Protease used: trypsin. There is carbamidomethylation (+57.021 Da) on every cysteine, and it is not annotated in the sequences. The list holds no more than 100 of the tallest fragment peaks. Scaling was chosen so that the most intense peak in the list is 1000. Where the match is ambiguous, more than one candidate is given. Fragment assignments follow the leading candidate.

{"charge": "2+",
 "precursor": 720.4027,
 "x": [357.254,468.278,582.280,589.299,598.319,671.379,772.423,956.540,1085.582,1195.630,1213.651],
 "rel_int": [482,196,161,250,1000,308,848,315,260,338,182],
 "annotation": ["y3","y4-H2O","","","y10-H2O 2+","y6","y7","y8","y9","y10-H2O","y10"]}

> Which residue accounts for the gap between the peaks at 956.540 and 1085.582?
The two peaks differ by 129.042; this matches glutamate (E), residue mass 129.043.

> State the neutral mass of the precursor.
Neutral mass = 2 × (m/z − 1.00728) = 1438.791 Da.

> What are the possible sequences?
1) IIQEK[Propionyl]TGQEPLK (confidence 0.90)

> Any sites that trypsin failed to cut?
None present.

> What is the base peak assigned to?
The ion y10-H2O 2+ accounts for m/z 598.319: the last 10 residues (QEKTGQEPLK), charge 2+ after loss of water.

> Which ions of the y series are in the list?
y3, y6, y7, y8, y9 and y10.

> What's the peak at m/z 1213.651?
The ion y10 accounts for m/z 1213.651: the last 10 residues (QEKTGQEPLK), charge 1+.